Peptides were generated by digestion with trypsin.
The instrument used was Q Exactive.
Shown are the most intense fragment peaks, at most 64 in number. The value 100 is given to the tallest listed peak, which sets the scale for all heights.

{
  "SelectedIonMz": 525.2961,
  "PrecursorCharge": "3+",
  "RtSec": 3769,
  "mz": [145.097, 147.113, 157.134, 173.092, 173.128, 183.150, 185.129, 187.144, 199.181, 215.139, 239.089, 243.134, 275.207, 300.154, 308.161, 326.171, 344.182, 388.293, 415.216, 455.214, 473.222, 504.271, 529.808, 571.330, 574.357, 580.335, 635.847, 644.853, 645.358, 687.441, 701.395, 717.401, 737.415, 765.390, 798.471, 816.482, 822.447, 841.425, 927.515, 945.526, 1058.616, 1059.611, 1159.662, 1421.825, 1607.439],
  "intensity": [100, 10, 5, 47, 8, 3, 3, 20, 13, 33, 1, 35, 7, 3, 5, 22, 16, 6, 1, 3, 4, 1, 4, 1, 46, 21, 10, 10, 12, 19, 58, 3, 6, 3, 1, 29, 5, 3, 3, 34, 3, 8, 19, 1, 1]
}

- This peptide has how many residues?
  Peptide length = 14 residues.

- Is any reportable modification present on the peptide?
  Yes, it is modified: deamidation on Q8.

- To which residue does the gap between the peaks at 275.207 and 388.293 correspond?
  The spacing of 113.086 matches leucine or isoleucine (L/I), whose residue mass is 113.084.

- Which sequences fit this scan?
  TALETLEQ[Deamidated]LGELKK
Certainty: 99%

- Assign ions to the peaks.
  a2 145.10
y1 147.11
int. AL-CO 157.13
b2 173.09
int. AL 185.13
int. TL-CO 187.14
int. TL 215.14
int. LE 243.13
y2 275.21
int. Q[Deamidated]LG 300.15
int. LET-H2O 326.17
int. LET 344.18
y3 388.29
b4 415.22
int. ETLE 473.22
y9++ 529.81
y10-H2O++ 571.33
y5 574.36
y10++ 580.34
y11-H2O++ 635.85
y11++ 644.85
y11++ 13C 645.36
y6 687.44
y12++ 701.40
y7-H2O 798.47
y7 816.48
y8-H2O 927.52
y8 945.53
y9 1058.62
y10 1159.66

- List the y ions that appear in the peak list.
  y1, y2, y3, y5, y6, y7, y8, y9, y10, y11 and y12.

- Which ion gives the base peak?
  m/z 145.097 represents a2, namely the first 2 residues (TA), charge 1+, minus CO.

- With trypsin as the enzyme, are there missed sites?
  Cleavage was missed after K13, for a total of 1.